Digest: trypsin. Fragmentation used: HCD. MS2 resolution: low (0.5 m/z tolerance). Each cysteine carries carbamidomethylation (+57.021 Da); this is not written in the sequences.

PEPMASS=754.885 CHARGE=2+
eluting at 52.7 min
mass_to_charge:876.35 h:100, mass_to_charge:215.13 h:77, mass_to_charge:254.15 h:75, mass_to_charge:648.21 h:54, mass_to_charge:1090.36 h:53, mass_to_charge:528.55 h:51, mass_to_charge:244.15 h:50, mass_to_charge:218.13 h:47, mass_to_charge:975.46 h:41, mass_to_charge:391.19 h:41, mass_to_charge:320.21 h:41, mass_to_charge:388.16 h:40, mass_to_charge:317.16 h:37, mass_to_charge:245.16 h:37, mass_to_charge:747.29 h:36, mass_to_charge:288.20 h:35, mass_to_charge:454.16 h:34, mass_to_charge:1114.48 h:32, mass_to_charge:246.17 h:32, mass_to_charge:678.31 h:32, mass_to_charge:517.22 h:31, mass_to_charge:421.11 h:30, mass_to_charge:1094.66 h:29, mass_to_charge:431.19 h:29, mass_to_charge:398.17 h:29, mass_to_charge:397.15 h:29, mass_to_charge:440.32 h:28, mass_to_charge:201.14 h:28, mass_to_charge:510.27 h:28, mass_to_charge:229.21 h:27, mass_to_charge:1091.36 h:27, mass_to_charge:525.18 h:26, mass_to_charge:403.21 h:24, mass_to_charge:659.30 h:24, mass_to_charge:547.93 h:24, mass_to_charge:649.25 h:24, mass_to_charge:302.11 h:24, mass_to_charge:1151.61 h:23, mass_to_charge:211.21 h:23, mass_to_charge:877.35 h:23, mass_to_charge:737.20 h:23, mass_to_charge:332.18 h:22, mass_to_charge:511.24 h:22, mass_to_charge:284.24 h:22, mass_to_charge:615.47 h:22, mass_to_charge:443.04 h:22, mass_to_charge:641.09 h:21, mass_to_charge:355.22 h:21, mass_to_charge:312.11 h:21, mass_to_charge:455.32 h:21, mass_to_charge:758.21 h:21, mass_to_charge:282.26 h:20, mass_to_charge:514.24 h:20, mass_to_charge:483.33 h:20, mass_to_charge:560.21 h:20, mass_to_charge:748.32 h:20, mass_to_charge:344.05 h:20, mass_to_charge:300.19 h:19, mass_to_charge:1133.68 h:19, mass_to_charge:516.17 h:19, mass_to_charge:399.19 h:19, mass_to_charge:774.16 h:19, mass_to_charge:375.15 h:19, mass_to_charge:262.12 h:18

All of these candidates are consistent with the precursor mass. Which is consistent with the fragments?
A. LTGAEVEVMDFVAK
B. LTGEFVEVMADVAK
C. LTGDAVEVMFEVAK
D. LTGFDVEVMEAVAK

The peptide is LTGFDVEVMEAVAK (D).

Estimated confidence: 99%
Assigned peaks:
| m/z | ion |
|---|---|
| 215.13 | b2 |
| 218.13 | y2 |
| 244.15 | a3 |
| 254.15 | b3-H2O |
| 317.16 | y3 |
| 388.16 | y4 |
| 391.19 | a4 |
| 516.17 | b5-H2O |
| 517.22 | y5 |
| 648.21 | y6 |
| 649.25 | y6 13C |
| 747.29 | y7 |
| 748.32 | y7 13C |
| 876.35 | y8 |
| 877.35 | y8 13C |
| 975.46 | y9 |
| 1090.36 | y10 |
| 1091.36 | y10 13C |